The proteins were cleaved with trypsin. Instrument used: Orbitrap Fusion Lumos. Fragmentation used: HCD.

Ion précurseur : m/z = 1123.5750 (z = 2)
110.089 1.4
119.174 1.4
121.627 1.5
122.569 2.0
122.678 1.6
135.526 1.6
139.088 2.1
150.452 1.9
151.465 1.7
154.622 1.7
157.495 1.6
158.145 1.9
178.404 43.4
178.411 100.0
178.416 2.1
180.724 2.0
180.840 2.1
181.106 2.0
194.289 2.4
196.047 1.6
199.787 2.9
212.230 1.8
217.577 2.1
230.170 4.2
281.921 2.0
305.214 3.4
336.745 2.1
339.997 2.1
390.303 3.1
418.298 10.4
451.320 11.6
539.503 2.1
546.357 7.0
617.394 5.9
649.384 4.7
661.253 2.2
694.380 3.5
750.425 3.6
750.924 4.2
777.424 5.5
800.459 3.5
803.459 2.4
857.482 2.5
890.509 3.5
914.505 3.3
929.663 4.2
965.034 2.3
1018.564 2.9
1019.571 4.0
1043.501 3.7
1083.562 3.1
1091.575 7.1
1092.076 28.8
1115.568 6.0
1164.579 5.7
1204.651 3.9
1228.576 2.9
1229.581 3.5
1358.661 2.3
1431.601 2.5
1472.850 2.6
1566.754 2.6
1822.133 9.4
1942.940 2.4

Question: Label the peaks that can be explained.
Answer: 451.320 is y1 +K(+304.21), 1043.501 is y7, 1228.576 is y9 +GQ, 418.298 is b1 +(+304.21)-L, 546.357 is b2 +Q, 617.394 is b3 +A, 777.424 is b4 +C(+57.02), 890.509 is b5 +L, 1018.564 is b6 +Q, 649.384 is y3-CH4SO, 1164.579 is y9-CH4SO, 390.303 is a1, 1091.575 is parent-CH4SO 2+, 305.214 is tag ion, 1229.581 is y9 13C

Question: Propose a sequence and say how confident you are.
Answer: (+304.21)-LQAC(+57.02)LQGQSGADM(+15.99)DK(+304.21) - 0.99

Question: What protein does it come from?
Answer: Bargin (BARGIN, Q6ZT62), residues 61 to 75; number of other genes with the same peptide: 1.